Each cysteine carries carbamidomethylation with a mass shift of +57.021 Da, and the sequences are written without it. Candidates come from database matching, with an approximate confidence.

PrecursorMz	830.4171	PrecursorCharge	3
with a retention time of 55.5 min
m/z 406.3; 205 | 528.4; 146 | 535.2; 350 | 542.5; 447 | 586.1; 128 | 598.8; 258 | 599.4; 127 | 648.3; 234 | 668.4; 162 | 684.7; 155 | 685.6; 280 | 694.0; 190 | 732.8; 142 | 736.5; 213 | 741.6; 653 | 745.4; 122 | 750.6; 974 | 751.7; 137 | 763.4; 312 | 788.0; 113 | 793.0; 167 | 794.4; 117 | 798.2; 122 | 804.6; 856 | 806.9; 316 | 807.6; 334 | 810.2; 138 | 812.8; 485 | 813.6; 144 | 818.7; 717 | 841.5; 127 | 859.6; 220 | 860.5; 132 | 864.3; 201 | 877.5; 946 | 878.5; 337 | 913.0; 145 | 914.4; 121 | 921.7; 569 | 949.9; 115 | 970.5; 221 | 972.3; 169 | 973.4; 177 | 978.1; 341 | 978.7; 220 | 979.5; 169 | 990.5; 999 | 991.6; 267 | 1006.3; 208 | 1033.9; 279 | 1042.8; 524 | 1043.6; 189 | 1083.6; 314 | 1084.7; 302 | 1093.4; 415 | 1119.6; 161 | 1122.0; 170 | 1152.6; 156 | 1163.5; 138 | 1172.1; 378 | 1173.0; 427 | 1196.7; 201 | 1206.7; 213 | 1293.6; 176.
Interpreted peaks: 406.3: y4 | 535.2: y5 +E | 648.3: y6 +I | 763.4: y7 +D | 877.5: y8 +N | 990.5: y9 +I | 1119.6: y10 +E | 1206.7: y11 +S | 1293.6: y12 +S | 841.5: b7 | 970.5: b8 +E | 1083.6: b9 +L | 542.5: b9^2 | 1196.7: b10 +L | 598.8: b10^2 | 750.6: b13^2 +SSE | 806.9: b14^2 +I | 921.7: b16^2 +ND | 978.1: b17^2 +I | 1042.8: b18^2 +E | 1093.4: b19^2 +T | 1172.1: b21^2 +GT | 745.4: y7-18 | 798.2: b14-18^2 | 878.5: y8+i | 991.6: y9+i
Rank 1: INHEYAIELLSSEINDIETGTK [99%]
Mods: none
Mass error: -1.5 ppm
Backbone bonds with an ion: 14 of 21
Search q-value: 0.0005
Source protein: Uncharacterized protein YkzF (ykzF, O31697)
Taxon: Bacillus subtilis
Observed mass: 2488.229 Da
Cleavage: one end was not made by the enzyme
Residues whose order the peaks leave open: I1-I7, G20-T21

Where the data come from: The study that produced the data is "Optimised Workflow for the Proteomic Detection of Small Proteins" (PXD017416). Source species: Bacillus subtilis subsp. subtilis str. 168. Recorded for this sample: strain: 168 trp+; material: cells (intracellular proteins); extract: Lys-C digest; method: LTQ Orbitrap Elite, CID. The fragmentation method was CID. Expect fragment mass errors of up to 0.5 m/z.